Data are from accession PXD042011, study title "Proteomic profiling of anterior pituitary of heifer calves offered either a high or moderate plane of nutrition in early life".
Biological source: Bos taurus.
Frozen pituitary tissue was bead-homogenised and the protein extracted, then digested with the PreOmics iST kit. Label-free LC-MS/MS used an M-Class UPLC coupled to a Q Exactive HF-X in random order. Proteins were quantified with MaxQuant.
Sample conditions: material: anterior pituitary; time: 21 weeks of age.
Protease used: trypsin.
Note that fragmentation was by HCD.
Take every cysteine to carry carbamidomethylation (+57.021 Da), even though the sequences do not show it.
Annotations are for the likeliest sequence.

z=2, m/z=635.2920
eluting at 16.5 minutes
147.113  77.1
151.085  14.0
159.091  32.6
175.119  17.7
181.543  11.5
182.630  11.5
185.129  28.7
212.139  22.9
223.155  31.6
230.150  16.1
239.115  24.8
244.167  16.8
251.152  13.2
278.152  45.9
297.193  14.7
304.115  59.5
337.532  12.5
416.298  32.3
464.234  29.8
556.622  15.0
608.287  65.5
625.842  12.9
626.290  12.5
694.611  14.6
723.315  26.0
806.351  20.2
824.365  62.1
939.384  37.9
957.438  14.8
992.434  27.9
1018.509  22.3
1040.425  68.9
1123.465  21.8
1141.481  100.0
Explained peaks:
m/z 147.113: y1+
m/z 159.091: immonium W
m/z 212.139: b2-H2O+
m/z 230.150: b2+
m/z 278.152: y2+
m/z 464.234: y3+
m/z 608.287: y5+
m/z 626.290: precursor-H2O++
m/z 723.315: y6+
m/z 806.351: b8+
m/z 824.365: y7+
m/z 939.384: y8+
m/z 992.434: b9+
m/z 1040.425: y9+
m/z 1123.465: b10+
m/z 1141.481: y10+
Putative peptide: KTTDTDGSWMK
Estimated confidence: almost certain
Mods: none | Calculated monoisotopic mass: 1268.5707 Da | Explained intensity: 64% | Bonds covered: 9 of 10 | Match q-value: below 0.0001 | Source protein: Olfactomedin like 1 (OLFML1, F1N583)